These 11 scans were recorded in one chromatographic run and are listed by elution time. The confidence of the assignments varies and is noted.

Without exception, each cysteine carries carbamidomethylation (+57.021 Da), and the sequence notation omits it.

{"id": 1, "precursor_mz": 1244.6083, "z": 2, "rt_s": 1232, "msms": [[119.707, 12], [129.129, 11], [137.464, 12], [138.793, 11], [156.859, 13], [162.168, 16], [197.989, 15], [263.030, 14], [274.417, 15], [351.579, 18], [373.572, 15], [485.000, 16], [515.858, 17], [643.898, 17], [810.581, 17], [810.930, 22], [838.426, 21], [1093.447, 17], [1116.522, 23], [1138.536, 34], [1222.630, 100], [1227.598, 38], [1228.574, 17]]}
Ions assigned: no ion series assigned
Sequences that fit: none found
Precursor neutral mass: 2487.202 Da

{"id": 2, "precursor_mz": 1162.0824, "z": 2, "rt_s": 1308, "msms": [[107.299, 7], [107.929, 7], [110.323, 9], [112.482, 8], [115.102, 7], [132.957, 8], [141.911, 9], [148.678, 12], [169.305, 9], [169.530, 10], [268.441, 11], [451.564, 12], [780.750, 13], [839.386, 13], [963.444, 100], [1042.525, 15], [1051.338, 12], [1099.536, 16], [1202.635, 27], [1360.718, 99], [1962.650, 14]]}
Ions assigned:
1360.718	y11+
963.444	b8+
Sequences that fit:
  NLTCIFVDHGMLRKNEFTK (outside chance, 25%)
Precursor neutral mass: 2322.150 Da

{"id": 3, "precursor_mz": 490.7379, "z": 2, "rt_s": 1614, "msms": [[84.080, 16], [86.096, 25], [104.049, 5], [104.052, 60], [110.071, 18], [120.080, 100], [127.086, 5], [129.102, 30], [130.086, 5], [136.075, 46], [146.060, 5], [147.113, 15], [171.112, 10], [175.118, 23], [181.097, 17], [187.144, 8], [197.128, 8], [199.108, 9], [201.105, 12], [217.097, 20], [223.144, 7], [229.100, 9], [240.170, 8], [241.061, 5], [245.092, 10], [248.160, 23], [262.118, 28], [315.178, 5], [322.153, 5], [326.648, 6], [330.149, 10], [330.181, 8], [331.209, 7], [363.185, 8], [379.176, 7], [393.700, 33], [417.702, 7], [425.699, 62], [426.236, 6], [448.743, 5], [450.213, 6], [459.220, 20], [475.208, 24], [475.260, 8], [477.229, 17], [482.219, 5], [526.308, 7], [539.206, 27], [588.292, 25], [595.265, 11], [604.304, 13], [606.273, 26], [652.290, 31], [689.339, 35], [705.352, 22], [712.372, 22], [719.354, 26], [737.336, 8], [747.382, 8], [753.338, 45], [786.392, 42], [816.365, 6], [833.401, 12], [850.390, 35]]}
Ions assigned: no ion series assigned
Sequences that fit: none found
Precursor neutral mass: 979.461 Da
Several fragments fit a peptide of similar m/z: MPTLCGM[Oxidation]R (2+), giving y1+ 175.118, b2+ 229.100, y2+ 322.153, b3+ 330.149, y3+ 379.176, y4+ 539.206, y5+ 652.290, y6+ 753.338, y7+ 850.390

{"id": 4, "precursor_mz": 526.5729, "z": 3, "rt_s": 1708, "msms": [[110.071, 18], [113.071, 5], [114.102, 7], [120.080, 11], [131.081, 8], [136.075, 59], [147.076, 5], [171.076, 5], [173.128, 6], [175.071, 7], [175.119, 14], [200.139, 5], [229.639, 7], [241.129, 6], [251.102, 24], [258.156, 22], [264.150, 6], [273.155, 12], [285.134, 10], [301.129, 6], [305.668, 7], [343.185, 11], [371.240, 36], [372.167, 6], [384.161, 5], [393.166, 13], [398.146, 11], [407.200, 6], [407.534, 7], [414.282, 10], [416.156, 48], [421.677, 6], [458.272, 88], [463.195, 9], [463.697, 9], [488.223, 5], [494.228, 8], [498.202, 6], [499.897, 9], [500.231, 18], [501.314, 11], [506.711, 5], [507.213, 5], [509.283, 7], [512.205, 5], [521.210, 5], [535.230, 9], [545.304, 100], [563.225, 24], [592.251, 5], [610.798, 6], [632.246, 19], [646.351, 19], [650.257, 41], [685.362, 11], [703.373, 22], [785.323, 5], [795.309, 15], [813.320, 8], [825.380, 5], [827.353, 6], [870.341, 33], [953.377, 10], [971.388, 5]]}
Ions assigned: no ion series assigned
Sequences that fit: none found
Precursor neutral mass: 1576.697 Da

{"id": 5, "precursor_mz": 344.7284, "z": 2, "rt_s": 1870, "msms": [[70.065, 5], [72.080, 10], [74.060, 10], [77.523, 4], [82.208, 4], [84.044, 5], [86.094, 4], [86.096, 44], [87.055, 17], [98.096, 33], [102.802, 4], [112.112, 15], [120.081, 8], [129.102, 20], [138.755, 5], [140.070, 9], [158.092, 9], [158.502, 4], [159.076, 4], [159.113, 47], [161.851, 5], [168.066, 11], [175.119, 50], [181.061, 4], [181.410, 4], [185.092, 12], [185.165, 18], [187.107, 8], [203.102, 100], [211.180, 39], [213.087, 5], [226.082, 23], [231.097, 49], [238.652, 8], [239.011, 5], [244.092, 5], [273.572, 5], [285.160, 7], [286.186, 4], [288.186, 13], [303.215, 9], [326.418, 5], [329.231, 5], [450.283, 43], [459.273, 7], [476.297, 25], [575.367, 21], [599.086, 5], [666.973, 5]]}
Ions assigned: no ion series assigned
Sequences that fit: no confident match
Precursor neutral mass: 687.442 Da

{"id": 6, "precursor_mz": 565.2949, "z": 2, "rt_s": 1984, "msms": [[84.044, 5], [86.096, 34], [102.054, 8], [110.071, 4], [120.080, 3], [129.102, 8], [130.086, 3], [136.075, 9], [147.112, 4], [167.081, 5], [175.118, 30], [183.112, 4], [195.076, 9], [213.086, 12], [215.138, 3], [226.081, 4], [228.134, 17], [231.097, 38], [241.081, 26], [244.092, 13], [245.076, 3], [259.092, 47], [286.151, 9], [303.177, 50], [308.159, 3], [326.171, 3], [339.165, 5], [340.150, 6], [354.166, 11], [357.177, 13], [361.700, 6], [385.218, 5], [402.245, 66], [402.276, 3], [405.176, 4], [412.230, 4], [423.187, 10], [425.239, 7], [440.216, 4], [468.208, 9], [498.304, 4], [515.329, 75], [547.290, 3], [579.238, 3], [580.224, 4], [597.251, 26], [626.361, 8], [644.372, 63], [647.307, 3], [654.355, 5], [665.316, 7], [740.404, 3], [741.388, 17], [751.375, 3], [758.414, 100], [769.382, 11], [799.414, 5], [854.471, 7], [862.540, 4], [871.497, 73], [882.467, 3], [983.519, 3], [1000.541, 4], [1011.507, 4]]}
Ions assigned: no ion series assigned
Sequences that fit: none found
Precursor neutral mass: 1128.575 Da

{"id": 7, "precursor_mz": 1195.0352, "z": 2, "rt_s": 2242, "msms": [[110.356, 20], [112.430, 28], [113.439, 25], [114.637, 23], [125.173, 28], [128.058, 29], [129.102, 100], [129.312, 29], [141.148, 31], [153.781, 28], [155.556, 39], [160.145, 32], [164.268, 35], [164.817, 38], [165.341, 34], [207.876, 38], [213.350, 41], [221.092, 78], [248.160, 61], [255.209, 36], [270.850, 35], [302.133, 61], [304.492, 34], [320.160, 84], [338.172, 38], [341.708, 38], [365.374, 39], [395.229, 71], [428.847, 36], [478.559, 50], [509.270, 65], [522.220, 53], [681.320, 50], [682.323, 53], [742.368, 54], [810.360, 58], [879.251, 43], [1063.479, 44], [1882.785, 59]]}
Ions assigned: no ion series assigned
Sequences that fit: no peptide assigned
Precursor neutral mass: 2388.056 Da

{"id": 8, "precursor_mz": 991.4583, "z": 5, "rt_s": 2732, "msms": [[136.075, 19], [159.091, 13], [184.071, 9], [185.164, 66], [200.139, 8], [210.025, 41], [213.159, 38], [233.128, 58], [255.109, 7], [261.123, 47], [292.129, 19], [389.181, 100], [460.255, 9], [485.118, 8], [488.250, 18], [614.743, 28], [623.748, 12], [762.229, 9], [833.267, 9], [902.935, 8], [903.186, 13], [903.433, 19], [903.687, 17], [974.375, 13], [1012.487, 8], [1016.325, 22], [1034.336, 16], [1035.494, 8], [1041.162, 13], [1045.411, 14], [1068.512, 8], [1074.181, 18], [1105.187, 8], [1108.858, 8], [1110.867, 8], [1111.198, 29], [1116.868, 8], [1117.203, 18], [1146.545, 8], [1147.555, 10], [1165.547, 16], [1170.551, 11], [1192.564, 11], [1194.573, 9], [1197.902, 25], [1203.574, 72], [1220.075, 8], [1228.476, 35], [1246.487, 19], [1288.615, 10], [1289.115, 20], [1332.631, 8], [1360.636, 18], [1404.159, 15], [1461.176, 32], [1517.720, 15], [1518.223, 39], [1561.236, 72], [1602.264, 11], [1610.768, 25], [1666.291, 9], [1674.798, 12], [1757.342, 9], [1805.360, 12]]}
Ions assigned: no ion series assigned
Sequences that fit: unassigned
Precursor neutral mass: 4952.255 Da

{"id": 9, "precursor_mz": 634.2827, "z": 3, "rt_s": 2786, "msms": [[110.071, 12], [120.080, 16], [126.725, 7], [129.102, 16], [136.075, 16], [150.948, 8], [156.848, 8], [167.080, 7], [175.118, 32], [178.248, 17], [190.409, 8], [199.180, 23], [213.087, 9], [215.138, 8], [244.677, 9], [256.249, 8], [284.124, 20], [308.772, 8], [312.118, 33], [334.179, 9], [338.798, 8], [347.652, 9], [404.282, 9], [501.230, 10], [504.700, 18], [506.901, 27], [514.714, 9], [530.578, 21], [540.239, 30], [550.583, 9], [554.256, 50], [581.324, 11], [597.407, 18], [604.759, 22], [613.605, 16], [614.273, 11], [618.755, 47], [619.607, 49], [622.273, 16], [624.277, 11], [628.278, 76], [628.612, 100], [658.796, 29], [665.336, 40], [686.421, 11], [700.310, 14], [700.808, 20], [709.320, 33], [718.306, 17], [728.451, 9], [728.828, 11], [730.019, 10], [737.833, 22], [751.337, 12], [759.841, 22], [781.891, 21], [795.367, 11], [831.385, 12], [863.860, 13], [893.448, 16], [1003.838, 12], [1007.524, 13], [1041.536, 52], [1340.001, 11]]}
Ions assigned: no ion series assigned
Sequences that fit: no reliable match
Precursor neutral mass: 1899.826 Da

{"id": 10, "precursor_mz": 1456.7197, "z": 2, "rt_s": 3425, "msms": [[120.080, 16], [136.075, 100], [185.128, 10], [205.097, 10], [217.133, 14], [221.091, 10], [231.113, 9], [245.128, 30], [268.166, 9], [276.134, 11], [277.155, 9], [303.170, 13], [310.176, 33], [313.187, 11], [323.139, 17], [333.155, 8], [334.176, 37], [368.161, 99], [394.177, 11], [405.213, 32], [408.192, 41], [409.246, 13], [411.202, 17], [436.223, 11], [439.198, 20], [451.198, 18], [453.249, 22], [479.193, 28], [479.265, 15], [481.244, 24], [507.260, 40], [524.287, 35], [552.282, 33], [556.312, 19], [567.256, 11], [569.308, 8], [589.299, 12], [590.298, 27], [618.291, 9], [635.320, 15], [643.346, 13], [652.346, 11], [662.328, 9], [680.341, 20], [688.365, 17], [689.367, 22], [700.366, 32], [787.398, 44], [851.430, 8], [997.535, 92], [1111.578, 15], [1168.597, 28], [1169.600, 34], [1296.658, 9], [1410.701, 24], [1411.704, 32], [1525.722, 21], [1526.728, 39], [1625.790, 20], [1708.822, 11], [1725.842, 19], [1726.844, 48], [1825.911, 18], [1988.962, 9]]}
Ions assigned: no ion series assigned
Sequences that fit: unidentified
Precursor neutral mass: 2911.425 Da
Several fragments fit a peptide of similar m/z: FGYLAQPFYVTVDNQGNPLSGSFVYK (2+), giving b2+ 205.097, y2+ 310.176, b3+ 368.161, y3+ 409.246, b4+ 481.244, b5+ 552.282, y4+ 556.312, y5+ 643.346, b6+ 680.341, y6+ 700.366, y7+ 787.398, y9+ 997.535, y10+ 1111.578, y11+ 1168.597, y12+ 1296.658, y13+ 1410.701, y14+ 1525.722, y16+ 1725.842

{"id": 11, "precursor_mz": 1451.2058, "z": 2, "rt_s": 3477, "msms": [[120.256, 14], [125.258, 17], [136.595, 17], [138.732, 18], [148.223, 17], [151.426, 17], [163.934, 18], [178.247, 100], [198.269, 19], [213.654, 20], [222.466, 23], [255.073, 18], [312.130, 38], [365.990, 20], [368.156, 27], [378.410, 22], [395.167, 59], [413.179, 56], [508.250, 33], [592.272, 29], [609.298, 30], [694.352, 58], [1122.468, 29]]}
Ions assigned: no ion series assigned
Sequences that fit: no reliable match
Precursor neutral mass: 2900.397 Da

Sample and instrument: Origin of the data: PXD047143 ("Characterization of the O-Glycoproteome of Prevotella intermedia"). Organism: Prevotella intermedia ATCC 25611 = DSM 20706. Recorded for this sample: strain: ATCC 25611. The digesting enzyme was trypsin. Spectra were acquired on Orbitrap Fusion Lumos.